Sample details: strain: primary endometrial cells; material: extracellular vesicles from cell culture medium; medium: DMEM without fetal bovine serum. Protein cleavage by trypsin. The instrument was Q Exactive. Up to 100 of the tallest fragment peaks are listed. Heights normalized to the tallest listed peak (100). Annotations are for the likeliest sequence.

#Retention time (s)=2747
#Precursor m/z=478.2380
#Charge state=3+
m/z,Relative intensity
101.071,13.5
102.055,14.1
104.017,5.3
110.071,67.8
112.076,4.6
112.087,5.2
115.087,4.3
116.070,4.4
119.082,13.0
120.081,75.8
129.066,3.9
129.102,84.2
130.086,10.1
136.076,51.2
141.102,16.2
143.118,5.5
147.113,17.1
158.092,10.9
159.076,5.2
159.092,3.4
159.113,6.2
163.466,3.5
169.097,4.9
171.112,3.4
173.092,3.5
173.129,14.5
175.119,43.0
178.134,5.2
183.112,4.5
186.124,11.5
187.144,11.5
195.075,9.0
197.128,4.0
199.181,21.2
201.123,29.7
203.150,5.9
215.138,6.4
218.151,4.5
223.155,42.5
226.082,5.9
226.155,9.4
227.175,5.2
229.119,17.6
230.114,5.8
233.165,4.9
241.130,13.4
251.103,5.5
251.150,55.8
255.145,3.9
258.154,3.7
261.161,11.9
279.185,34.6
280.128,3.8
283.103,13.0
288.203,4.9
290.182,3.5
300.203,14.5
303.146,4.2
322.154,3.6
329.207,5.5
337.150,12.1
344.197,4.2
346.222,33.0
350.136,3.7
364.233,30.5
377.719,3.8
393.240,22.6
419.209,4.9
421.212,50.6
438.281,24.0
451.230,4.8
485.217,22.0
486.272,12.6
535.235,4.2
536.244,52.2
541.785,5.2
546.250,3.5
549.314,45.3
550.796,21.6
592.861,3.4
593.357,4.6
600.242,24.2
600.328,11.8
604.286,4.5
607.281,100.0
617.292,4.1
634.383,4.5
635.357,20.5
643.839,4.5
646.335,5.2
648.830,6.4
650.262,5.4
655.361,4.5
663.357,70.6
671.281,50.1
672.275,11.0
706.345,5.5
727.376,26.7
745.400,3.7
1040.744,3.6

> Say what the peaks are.
- 101.071: immonium Q
- 110.071: immonium H
- 112.087: immonium R-NH3
- 136.076: immonium Y
- 158.092: y_1-NH3+
- 175.119: y_1+
- 223.155: a_2+
- 251.150: b_2+
- 258.154: y_2-CH4SO+
- 322.154: y_2+
- 346.222: b_3-H2O+
- 350.136: internal ADY
- 364.233: b_3+
- 485.217: y_3+
- 535.235: y_9++
- 536.244: y_4-CH4SO+
- 549.314: b_5+
- 600.242: y_4+
- 607.281: y_5-CH4SO+
- 635.357: a_6+
- 646.335: b_6-NH3+
- 663.357: b_6+
- 671.281: y_5+
- 745.400: b_7-NH3+

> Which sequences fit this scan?
HILGQNVADYM[Oxidation]R [0.99]

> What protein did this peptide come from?
Large ribosomal subunit protein uL18 (A0A8D0TQL2), residues 198 to 209 (not unique: other genes encoding it, 6).